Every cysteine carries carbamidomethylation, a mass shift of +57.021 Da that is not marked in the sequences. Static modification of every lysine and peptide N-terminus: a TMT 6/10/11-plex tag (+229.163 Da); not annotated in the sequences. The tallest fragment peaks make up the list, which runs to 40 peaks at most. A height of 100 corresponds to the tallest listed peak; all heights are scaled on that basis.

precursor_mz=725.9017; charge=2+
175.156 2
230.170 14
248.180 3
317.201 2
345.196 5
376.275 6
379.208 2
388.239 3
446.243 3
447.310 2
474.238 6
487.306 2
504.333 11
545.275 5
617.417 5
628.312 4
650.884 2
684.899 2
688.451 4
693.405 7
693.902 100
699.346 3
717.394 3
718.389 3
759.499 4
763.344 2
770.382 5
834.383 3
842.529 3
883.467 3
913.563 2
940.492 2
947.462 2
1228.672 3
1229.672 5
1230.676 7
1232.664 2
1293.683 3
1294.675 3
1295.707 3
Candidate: DEAM(+15.99)AAIGAK
Reliability: 99%
Mods: oxidation on M4
Chemical formula: C56[13C]8H109N13[15N]2O20S
Calculated mass: 1449.7903 Da
Error: -1.0 ppm
Share of listed intensity explained: 78%
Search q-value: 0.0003
Observed mass: 1449.789 Da
Fragment annotation: 693.902 (parent-CH4SO^2), 230.170 (intact tag), 504.333 (y3), 474.238 (b2), 376.275 (y1), 345.196 (b1), 770.382 (b6-CH4SO), 617.417 (y4), 545.275 (b3), 688.451 (y5), 628.312 (b4-CH4SO), 883.467 (b7-CH4SO), 842.529 (y7-CH4SO), 446.243 (a2), 834.383 (b6), 699.346 (b5-CH4SO), 913.563 (y8-CH4SO), 447.310 (y2), 947.462 (b7), 763.344 (b5), 317.201 (a1), 487.306 (y3-NH3), 940.492 (b8-CH4SO)

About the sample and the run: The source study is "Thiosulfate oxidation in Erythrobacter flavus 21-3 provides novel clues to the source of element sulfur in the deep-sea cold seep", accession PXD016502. Taxonomy: Qipengyuania flava. The study asks how the cold-seep bacterium Erythrobacter flavus 21-3, which lacks the Sox complex, oxidises thiosulfate and makes zero-valent sulfur. TMT proteomics compared cells grown in 2216E medium with or without 40 mM thiosulfate, harvested at 18 h and 36 h, in three biological replicates. Candidate genes were then tested with knockout mutants. Recorded for this sample: strain: 21-3; genome: CP032228; material: cells; genotype: wild type; medium: 2216E marine broth in artificial seawater. Digestion: trypsin. Tandem mass spectra were obtained on Q Exactive Plus by means of HCD fragmentation.